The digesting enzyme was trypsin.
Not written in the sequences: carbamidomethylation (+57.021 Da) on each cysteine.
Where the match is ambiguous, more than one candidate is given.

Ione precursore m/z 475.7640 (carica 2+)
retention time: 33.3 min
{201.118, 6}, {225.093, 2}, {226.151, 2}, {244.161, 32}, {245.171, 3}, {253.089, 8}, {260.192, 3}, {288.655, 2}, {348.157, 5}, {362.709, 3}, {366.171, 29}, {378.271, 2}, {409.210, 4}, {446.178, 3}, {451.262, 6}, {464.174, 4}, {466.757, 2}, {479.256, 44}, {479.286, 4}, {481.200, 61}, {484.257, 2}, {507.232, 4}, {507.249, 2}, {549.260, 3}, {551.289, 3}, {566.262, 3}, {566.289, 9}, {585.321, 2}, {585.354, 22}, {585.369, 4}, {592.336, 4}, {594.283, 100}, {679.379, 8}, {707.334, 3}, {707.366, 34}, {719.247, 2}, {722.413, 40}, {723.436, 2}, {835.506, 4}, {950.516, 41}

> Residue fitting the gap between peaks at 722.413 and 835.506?
The residue matching the gap of 113.093 is leucine or isoleucine (L/I), residue mass 113.084.

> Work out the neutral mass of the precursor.
Take the m/z, subtract 1.00728, multiply what remains by 2, and you get 949.513 Da.

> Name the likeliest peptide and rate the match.
DIHDLIPK
P(correct): 99%
Alternatives: none found

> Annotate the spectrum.
m/z 201.12: a2+
m/z 226.15: y2-H2O+
m/z 244.16: y2+
m/z 253.09: HD internal
m/z 366.17: b3+
m/z 466.76: parent-H2O++
m/z 479.26: IHDL internal
m/z 481.20: b4+
m/z 566.29: a5+
m/z 585.35: y5+
m/z 594.28: b5+
m/z 707.37: b6+
m/z 722.41: y6+
m/z 835.51: y7+
m/z 950.52: parent+

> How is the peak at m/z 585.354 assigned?
Ion y5+ is the peak at m/z 585.354: the last 5 residues (DLIPK), charge 1+.

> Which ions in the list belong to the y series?
y2, y5, y6 and y7.

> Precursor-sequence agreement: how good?
Calc. m/z 475.7689, error -10.3 ppm.